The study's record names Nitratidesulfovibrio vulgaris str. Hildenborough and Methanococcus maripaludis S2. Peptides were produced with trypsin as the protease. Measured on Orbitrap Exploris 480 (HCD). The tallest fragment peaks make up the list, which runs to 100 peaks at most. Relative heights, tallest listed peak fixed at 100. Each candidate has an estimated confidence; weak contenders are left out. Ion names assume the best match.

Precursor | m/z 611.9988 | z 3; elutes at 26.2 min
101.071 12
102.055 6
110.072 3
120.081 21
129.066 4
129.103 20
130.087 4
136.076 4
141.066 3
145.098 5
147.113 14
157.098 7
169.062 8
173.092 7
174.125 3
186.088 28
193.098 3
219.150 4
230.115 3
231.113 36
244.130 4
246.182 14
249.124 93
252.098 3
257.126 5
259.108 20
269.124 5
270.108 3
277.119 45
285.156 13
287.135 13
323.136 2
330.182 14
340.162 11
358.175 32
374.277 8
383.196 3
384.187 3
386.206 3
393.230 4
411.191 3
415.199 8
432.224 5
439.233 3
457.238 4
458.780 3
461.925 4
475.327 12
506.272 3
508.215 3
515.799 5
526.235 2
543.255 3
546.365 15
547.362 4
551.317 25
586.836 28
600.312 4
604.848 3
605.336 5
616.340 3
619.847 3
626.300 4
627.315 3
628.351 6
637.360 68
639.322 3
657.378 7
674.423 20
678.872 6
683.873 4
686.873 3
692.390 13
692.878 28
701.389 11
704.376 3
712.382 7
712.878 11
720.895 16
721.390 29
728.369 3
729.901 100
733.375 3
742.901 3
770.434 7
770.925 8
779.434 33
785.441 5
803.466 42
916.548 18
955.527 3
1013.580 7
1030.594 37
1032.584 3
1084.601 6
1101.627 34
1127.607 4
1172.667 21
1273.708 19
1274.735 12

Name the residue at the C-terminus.
Lysine, written K.

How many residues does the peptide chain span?
A total of 17 residues.

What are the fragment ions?
m/z 147.113: y1 +K
m/z 246.182: y2 +V
m/z 374.277: y3 +K
m/z 475.327: y4 +T
m/z 546.365: y5 +A
m/z 674.423: y6 +Q
m/z 803.466: y7 +E
m/z 916.548: y8 +I
m/z 458.780: y8^2
m/z 1030.594: y9 +N
m/z 515.799: y9^2
m/z 1101.627: y10 +A
m/z 551.317: y10^2
m/z 1172.667: y11 +A
m/z 586.836: y11^2
m/z 1273.708: y12 +T
m/z 637.360: y12^2
m/z 701.389: y13^2 +Q
m/z 729.901: y14^2 +G
m/z 779.434: y15^2 +V
m/z 277.119: b2 +EF
m/z 129.103: y1-H2O
m/z 130.087: y1-NH3
m/z 393.230: y7-H2O^2
m/z 1084.601: y10-NH3
m/z 628.351: y12-H2O^2
m/z 692.390: y13-H2O^2
m/z 692.878: y13-NH3^2
m/z 720.895: y14-H2O^2
m/z 721.390: y14-NH3^2
m/z 770.434: y15-H2O^2
m/z 770.925: y15-NH3^2
m/z 259.108: b2-H2O
m/z 358.175: b3-H2O
m/z 415.199: b4-H2O
m/z 543.255: b5-H2O
m/z 102.055: a1
m/z 249.124: a2
m/z 145.098: int TA-CO
m/z 157.098: int VG
m/z 173.092: int TA
m/z 186.088: int GQ
m/z 230.115: int QT
m/z 244.130: int TAA
m/z 257.126: int AAN
m/z 269.124: int GQT-H2O
m/z 285.156: int VGQ
m/z 287.135: int GQT
m/z 386.206: int VGQT
m/z 432.224: int FVGQ
m/z 101.071: imm Q
m/z 120.081: imm F

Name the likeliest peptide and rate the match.
1) EFVGQTAANIEQATKVK | confident

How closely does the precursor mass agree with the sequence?
Theoretical m/z 611.9950; mass error +6.2 ppm.

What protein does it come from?
Large ribosomal subunit protein uL6 (rpl6, Q6LXD7, Methanococcus maripaludis), residues 145 to 161.

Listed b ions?
b2.